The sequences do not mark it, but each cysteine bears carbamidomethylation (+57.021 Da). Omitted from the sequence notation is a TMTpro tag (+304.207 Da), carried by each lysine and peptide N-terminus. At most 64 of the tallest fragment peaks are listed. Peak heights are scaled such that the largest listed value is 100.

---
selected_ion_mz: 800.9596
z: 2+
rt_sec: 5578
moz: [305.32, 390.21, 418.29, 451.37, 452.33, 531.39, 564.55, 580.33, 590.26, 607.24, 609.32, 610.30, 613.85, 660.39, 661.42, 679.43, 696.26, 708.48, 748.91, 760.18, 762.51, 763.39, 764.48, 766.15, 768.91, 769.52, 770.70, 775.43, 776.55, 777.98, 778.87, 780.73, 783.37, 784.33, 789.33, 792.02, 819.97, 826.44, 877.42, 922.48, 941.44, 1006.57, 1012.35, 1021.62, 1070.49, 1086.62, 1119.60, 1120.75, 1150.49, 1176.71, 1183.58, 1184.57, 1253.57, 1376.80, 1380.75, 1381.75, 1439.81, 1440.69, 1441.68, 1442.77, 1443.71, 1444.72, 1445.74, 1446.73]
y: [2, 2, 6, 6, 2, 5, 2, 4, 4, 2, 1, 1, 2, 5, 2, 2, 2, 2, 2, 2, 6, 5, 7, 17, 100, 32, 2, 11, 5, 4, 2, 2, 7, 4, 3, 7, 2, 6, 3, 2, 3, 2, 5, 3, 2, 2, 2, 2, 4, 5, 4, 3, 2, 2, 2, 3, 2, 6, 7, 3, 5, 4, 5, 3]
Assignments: y1 (451.37) | y2 (580.33) | y3 (679.43) | y4 (826.44) | y5 (941.44) | y6 (1070.49) | y7 (1183.58) | b1 (418.29) | b2 (531.39) | b3 (660.39) | b4 (775.43) | b5 (922.48) | b6 (1021.62) | b7 (1150.49) | precursor-H2O^2 (792.02) | y1+i (452.33) | b4+i (776.55) | y7+i (1184.57)
Putative peptide: LLEDM[Oxidation]VEK (almost certain)
Chemical formula: C58[13C]14H123N11[15N]4O22S | Precursor error: +0.5 ppm | Matched intensity: 22% | Source protein: Mammaglobin-B (SCGB2A1, O75556) | Residues: 24-31 | Measured neutral mass: 1599.905 Da

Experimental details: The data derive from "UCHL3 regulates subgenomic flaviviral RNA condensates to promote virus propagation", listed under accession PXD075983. The sample was taken from Homo sapiens. Biotin-labelled proteins captured on streptavidin magnetic beads, eluted by boiling, digested, TMT labelled, peptides fractionated; LC-MS/MS on Q Exactive Orbitrap. Conditions of this sample: strain: HEK293; material: streptavidin pulldown of cell lysate; extract: biotinylated proteins (BASU proximity labelling, streptavidin enrichment); mixed conditions: ZIKV sfRNA-BoxB or control RNA motif, Zika virus or mock infection. Peptides were produced with trypsin as the protease. The mass spectrometer used was Q Exactive HF, with CID as the fragmentation method. The fragment scans are low resolution (about ±0.5 m/z).